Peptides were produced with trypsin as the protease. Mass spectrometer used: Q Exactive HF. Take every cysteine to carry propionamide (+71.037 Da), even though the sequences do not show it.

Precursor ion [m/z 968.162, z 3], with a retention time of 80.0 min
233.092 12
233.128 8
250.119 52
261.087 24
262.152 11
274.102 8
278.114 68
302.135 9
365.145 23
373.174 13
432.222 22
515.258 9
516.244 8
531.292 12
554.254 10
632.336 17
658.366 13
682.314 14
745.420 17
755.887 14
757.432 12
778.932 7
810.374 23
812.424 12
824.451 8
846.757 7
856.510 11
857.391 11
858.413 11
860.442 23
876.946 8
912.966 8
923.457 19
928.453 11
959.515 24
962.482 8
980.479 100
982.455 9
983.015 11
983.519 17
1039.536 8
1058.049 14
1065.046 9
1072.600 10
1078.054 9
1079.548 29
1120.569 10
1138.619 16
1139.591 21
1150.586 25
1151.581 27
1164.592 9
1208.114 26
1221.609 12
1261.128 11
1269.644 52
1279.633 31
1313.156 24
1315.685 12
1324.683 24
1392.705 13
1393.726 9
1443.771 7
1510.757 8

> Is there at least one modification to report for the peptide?
No.

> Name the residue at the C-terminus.
R, that is, arginine.

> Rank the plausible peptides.
ISGARPLEQSVGEWLEAVGLQQYESR
How sure: 99%

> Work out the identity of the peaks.
262.152 [y2]; 373.174 [internal SVGE]; 554.254 [y4]; 682.314 [y5]; 755.887 [b14++]; 810.374 [y6]; 812.424 [b15++]; 824.451 [b8]; 876.946 [b16++]; 923.457 [y7]; 962.482 [p-NH3+++]; 980.479 [y8]; 1039.536 [b10]; 1079.548 [y9]; 1138.619 [b11]; 1150.586 [y10]; 1151.581 [y10 13C]; 1279.633 [y11]; 1324.683 [b13]; 1392.705 [y12]; 1510.757 [b14]
Looks chimeric with: NYSPYYNTIDDLKDQIVDLTVGNNK (3+), giving 278.114 [b2]; 365.145 [b3]; 432.222 [y4]; 632.336 [y6]; 745.420 [y7]; 860.442 [y8]; 959.515 [y9]; 1072.600 [y10]; 1315.685 [y12]; 1443.771 [y13]